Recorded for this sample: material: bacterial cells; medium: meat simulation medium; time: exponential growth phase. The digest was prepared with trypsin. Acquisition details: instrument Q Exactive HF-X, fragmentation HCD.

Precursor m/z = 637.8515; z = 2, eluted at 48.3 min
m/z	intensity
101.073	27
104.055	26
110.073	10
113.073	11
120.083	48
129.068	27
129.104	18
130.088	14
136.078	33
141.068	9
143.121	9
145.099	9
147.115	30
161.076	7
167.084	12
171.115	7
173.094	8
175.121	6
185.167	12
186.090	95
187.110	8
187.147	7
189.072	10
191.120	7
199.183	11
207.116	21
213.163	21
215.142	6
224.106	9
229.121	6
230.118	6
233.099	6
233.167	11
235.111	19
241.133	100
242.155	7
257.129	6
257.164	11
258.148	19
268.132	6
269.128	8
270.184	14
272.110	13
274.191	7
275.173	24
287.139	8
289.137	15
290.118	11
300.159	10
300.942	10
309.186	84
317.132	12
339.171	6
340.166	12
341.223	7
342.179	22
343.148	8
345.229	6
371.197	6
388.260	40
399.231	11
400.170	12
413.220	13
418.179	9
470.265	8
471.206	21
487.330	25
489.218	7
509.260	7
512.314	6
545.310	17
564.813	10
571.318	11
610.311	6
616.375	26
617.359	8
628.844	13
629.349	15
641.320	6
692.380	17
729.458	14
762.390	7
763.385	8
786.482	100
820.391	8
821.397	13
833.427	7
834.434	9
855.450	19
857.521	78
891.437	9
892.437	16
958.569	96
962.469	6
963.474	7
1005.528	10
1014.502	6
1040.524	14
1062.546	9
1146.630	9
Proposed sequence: GAGMTAGLEVLQK
ID confidence: 99%
Other candidates: none
Mods: none; Chemical formula: C54H95N15O18S; Calculated monoisotopic mass: 1273.6700 Da; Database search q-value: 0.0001; Source protein: 3-deoxy-8-phosphooctulonate synthase (kdsA, A0A9Q3SXP5); Residues: 70-82
What each peak is:
101.073: a2+
104.055: immonium M
129.068: b2+
129.104: y1-H2O+
130.088: y1-NH3+
143.121: int GL-CO
145.099: int TA-CO
147.115: y1+
161.076: int GM-CO
171.115: int GL
173.094: int TA
185.167: int VL-CO
186.090: b3+
189.072: int GM
213.163: int VL
229.121: int EV
230.118: int TAG
233.099: int MT
242.155: int LQ
257.164: y2-H2O+
258.148: y2-NH3+
272.110: int GMT-H2O
275.173: y2+
289.137: a4+
290.118: int GMT
300.159: int GLE
317.132: b4+
341.223: int VLQ
371.197: int AGLE
388.260: y3+
399.231: int GLEV
400.170: b5-H2O+
418.179: b5+
470.265: int EVLQ
471.206: b6-H2O+
487.330: y4+
489.218: b6+
545.310: y10++
564.813: y11-H2O++
616.375: y5+
628.844: precursor-H2O++
629.349: precursor-H2O++ isotope
641.320: b8-H2O+
729.458: y6+
786.482: y7+
857.521: y8+
958.569: y9+
1146.630: y11+
Likely co-fragmented peptide: YAGQYFAELGR, charge 2, m/z 637.82; its peaks: y1+ 175.121, b2+ 235.111, y3+ 345.229, y6+ 692.380, y7+ 855.450, y9+ 1040.524